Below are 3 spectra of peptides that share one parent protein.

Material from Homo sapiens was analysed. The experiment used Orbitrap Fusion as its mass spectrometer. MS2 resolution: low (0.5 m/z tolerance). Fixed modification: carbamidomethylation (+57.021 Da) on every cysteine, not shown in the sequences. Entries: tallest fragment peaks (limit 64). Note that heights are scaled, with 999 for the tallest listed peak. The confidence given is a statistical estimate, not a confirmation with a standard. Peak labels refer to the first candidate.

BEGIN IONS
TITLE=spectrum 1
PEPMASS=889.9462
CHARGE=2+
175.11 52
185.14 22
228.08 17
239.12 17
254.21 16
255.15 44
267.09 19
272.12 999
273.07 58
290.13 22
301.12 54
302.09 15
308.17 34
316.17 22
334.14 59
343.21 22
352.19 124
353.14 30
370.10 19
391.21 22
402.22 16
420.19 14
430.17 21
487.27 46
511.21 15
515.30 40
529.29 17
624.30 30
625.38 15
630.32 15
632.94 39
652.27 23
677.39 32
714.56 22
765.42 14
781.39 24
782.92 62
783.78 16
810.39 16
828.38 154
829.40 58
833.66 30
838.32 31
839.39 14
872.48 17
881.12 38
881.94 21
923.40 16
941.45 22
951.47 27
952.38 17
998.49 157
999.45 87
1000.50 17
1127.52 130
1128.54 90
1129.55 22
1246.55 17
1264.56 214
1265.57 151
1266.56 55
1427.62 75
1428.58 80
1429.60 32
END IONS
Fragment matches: 185.14 [y(1) +R[Label:13C(6)15N(4)]]; 343.21 [y(3) +GT]; 529.29 [y(4) +W]; 630.32 [y(5) +T]; 828.38 [y(7) +PT]; 941.45 [y(8) +L]; 998.49 [y(9) +G]; 1127.52 [y(10) +E]; 1264.56 [y(11) +H]; 632.94 [y(11)(2+)]; 1427.62 [y(12) +Y]; 714.56 [y(12)(2+)]; 782.92 [y(13)(2+) +H]; 352.19 [b(3) +LTH]; 515.30 [b(4) +Y]; 652.27 [b(5) +H]; 781.39 [b(6) +E]; 838.32 [b(7) +G]; 951.47 [b(8) +L]; 1246.55 [y(11)-18]; 334.14 [b(3)-18]; 487.27 [a(4)]; 624.30 [a(5)]; 881.12 [precursor-18(2+)]; 353.14 [b(3)+i]; 829.40 [y(7)+i]; 839.39 [b(7)+i]; 952.38 [b(8)+i]; 999.45 [y(9)+i]; 1128.54 [y(10)+i]; 1265.57 [y(11)+i]; 1428.58 [y(12)+i]
Possible peptides:
  LTHYHEGLPTTWGTR[Label:13C(6)15N(4)], probability 0.99

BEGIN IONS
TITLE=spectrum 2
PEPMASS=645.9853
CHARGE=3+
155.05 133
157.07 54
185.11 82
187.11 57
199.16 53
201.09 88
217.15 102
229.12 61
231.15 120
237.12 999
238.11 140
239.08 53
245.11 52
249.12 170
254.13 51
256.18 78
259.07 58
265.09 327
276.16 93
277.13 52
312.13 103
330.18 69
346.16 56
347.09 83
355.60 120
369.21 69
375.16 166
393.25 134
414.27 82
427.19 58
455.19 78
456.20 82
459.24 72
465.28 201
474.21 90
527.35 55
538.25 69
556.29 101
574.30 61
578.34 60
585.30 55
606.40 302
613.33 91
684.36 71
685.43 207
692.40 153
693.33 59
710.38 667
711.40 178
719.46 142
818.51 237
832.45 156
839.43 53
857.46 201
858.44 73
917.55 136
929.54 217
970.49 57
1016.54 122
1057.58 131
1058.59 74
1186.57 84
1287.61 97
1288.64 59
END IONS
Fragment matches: 155.05 [y(1) +K[Label:13C(6)15N(2)]]; 256.18 [y(2) +T]; 393.25 [y(3) +H]; 556.29 [y(4) +Y]; 613.33 [y(5) +G]; 710.38 [y(6) +P]; 857.46 [y(7) +F]; 970.49 [y(8) +L]; 1057.58 [y(9) +S]; 1186.57 [y(10) +E]; 1287.61 [y(11) +T]; 265.09 [b(2) +TY]; 375.16 [y(3)-18]; 538.25 [y(4)-18]; 692.40 [y(6)-18]; 839.43 [y(7)-18]; 606.40 [y(16)-18(3+)]; 346.16 [b(3)-18]; 237.12 [a(2)]; 711.40 [y(6)+i]; 858.44 [y(7)+i]; 1058.59 [y(9)+i]; 1288.64 [y(11)+i]
Possible peptides:
  TYVGPMTESLFPGYHTK[Label:13C(6)15N(2)], probability 0.99

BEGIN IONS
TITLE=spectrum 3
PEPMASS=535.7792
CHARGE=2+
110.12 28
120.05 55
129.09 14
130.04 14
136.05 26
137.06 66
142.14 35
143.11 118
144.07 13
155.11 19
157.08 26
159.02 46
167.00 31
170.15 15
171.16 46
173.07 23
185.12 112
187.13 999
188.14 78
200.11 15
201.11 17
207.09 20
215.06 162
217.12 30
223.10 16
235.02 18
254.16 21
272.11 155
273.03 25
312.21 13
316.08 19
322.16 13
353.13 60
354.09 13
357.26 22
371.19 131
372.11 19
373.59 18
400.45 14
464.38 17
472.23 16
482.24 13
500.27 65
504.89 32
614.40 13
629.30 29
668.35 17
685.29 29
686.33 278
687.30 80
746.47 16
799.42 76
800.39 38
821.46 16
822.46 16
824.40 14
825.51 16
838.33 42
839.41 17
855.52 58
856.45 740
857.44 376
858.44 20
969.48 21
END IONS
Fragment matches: 185.12 [y(1) +R[Label:13C(6)15N(4)]]; 371.19 [y(2) +W]; 500.27 [y(3) +E]; 629.30 [y(4) +E]; 686.33 [y(5) +G]; 799.42 [y(6) +L]; 856.45 [y(7) +G]; 969.48 [y(8) +L]; 215.06 [b(2) +TL]; 272.11 [b(3) +G]; 353.13 [y(2)-18]; 838.33 [y(7)-18]; 254.16 [b(3)-18]; 187.13 [a(2)]; 357.26 [a(4)]; 159.02 [immonium W]; 354.09 [y(2)-18+i]; 372.11 [y(2)+i]; 687.30 [y(5)+i]; 800.39 [y(6)+i]; 857.44 [y(7)+i]
Possible peptides:
  TLGLGEEWR[Label:13C(6)15N(4)], probability 0.99

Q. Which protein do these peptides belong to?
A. Multifunctional procollagen lysine hydroxylase and glycosyltransferase LH3 (PLOD3, O60568).

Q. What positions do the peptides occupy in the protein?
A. TLGLGEEWR (68-76), TYVGPMTESLFPGYHTK (629-645), LTHYHEGLPTTWGTR (715-729).

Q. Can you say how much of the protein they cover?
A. Coverage by residue: 41 of 738 (6%).